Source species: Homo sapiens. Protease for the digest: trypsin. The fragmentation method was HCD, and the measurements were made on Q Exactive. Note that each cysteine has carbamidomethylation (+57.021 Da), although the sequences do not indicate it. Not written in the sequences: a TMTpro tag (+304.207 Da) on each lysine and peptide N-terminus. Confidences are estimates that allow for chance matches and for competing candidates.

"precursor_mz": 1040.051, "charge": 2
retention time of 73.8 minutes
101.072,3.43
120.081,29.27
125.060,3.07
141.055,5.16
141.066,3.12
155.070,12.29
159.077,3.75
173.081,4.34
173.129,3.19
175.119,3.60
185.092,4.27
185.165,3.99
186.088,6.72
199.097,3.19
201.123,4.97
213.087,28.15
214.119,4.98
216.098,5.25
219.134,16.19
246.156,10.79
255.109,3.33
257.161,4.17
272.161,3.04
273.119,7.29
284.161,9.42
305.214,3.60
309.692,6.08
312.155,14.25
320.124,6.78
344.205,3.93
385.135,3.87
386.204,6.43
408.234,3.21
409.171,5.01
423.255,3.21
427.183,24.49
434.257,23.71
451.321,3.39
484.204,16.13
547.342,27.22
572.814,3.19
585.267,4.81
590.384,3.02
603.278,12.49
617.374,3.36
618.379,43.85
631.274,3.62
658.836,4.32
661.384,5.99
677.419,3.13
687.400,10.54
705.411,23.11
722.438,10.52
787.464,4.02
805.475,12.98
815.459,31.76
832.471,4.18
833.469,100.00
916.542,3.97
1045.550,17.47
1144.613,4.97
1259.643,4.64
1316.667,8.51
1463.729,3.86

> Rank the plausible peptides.
#1 ELASQPDVDGFLVGGASL	99%

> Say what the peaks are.
101.07 Q immonium, 120.08 F immonium, 141.07 internal-AS-H2O, 159.08 internal-AS, 185.09 internal-PD-CO, 186.09 internal-GGA, 201.12 y2-H2O, 213.09 internal-PD, 214.12 internal-VGG, 216.10 internal-SQ, 219.13 y2, 272.16 y3-H2O, 273.12 internal-GGAS, 305.21 tag ion, 312.16 internal-PDV, 320.12 internal-DGF, 386.20 y5-H2O, 427.18 internal-PDVD, 434.26 b1, 484.20 internal-PDVDG, 547.34 b2, 590.38 a3, 618.38 b3, 631.27 internal-PDVDGF, 677.42 a4, 687.40 b4-H2O, 705.41 b4, 805.48 a5, 815.46 b5-H2O, 833.47 b5, 1045.55 b7, 1144.61 b8, 1259.64 b9, 1316.67 b10, 1463.73 b11

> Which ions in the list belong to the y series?
y2.

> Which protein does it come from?
Triosephosphate isomerase (TPI1, P60174), residues 220 to 237.

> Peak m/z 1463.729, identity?
m/z 1463.729 is assigned as b11, that is, the first 11 residues (ELASQPDVDGF), charge 1+.